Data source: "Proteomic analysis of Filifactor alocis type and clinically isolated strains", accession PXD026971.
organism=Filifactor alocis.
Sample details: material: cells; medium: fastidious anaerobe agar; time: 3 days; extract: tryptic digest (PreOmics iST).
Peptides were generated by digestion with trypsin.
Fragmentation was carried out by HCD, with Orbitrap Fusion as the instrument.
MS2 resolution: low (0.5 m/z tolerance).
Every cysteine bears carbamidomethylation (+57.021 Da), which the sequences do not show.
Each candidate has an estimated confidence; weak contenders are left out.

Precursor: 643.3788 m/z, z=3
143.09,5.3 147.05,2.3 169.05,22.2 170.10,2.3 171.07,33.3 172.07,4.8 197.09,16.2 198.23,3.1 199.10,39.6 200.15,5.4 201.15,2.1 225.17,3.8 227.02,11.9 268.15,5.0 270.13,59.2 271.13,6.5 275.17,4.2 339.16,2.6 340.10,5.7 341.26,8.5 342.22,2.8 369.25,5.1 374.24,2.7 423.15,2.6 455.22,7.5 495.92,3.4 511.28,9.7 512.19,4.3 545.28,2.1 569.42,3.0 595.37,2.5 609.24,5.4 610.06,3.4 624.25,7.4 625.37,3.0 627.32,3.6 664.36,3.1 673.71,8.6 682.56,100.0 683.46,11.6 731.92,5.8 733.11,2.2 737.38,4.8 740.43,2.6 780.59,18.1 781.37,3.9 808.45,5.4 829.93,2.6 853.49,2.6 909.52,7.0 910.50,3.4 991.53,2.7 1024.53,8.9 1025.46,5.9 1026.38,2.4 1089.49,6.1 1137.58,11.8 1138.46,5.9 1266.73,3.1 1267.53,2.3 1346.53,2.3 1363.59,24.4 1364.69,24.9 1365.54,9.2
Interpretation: VVAVPVPEIDTAIIHVQK, 0.99
Elemental formula: C89H150N22O25
Calculated mass: 1927.1142 Da
Precursor error: +0.2 ppm
Share of listed intensity explained: 70%
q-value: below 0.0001
Source protein: Glutaconate CoA-transferase subunit A (gctA, D6GTN1)
Residues: 165-182
Fragment matches:
147.05  y1 +K
275.17  y2 +Q
374.24  y3 +V
511.28  y4 +H
624.25  y5 +I
737.38  y6 +I
808.45  y7 +A
909.52  y8 +T
1024.53  y9 +D
1137.58  y10 +I
569.42  y10²⁺
1266.73  y11 +E
1363.59  y12 +P
682.56  y12²⁺
731.92  y13²⁺ +V
780.59  y14²⁺ +P
829.93  y15²⁺ +V
199.10  b2 +VV
270.13  b3 +A
369.25  b4 +V
171.07  a2
341.26  a4
673.71  y12-H2O²⁺ or y12-NH3²⁺
512.19  y4 isotope
625.37  y5 isotope
910.50  y8 isotope
1025.46  y9 isotope
1138.46  y10 isotope
1267.53  y11 isotope
1364.69  y12 isotope